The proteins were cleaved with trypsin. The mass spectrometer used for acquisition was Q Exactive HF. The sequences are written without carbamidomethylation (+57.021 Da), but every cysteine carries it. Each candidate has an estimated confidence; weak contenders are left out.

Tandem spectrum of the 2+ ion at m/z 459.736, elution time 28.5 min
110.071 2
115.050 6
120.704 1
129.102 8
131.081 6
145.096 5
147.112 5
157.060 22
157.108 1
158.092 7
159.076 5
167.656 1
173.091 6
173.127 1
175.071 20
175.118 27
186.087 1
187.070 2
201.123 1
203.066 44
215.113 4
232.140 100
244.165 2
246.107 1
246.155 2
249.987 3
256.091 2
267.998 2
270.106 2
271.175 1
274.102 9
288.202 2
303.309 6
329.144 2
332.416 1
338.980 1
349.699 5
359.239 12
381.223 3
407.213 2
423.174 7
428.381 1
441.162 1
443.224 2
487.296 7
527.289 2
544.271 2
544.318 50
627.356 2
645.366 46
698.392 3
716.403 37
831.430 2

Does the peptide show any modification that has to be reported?
None.

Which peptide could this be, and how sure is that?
{"SDATGQALR": 0.99}

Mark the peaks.
| m/z | ion |
|---|---|
| 131.081 | int TG-CO |
| 145.096 | int AT-CO |
| 157.108 | y1-H2O |
| 158.092 | y1-NH3 |
| 159.076 | int TG |
| 173.091 | int AT |
| 175.071 | a2 |
| 175.118 | y1 |
| 186.087 | int GQ |
| 187.070 | int DA |
| 203.066 | b2 |
| 246.107 | a3 |
| 256.091 | b3-H2O |
| 271.175 | y2-NH3 |
| 274.102 | b3 |
| 288.202 | y2 |
| 349.699 | y7-H2O^2+ |
| 359.239 | y3 |
| 407.213 | y8-H2O^2+ |
| 487.296 | y4 |
| 527.289 | y5-NH3 |
| 544.318 | y5 |
| 627.356 | y6-H2O |
| 645.366 | y6 |
| 698.392 | y7-H2O |
| 716.403 | y7 |
| 831.430 | y8 |

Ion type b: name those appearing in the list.
b2 and b3.

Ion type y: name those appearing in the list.
y1, y2, y3, y4, y5, y6, y7 and y8.

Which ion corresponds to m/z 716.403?
The signal at m/z 716.403 is annotated y7: the last 7 residues (ATGQALR), charge 1+.